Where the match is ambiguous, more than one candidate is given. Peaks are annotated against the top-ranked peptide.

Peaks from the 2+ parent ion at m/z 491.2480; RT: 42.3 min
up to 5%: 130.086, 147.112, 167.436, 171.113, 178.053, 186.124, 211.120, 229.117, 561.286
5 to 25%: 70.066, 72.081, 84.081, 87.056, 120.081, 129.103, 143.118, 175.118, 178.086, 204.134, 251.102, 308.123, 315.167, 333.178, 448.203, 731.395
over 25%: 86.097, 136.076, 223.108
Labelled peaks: 147.112 y1+ +K | 204.134 y2+ +G | 333.178 y3+ +E | 448.203 y4+ +D | 561.286 y5+ +I | 731.395 y7+ +GL | 251.102 b2+ +SY | 308.123 b3+ +G | 129.103 y1-H2O+ | 130.086 y1-NH3+ | 186.124 y2-H2O+ | 315.167 y3-H2O+ | 223.108 a2+ | 143.118 int GL-CO | 171.113 int GL | 229.117 int ID | 84.081 Imm-K-NH3 | 86.097 Imm-L/I | 136.076 Imm-Y
Suggested sequence: SYGLIDEGK
Chance of being right: 99%
Formula: C43H68N10O16; Monoisotopic mass: 980.4815 Da; Source protein: 50S ribosomal protein L23 (rplW, A0ACD4B480); Position in protein: 29-37; Neutral mass: 980.481 Da; Residues the ladder does not order: S1-Y2

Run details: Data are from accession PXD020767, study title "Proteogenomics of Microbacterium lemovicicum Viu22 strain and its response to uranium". Source species: Microbacterium sp. LEw-1055. Recorded for this sample: strain: Viu22. The peptides result from digestion with trypsin. What were the spectra measured on? Q Exactive HF.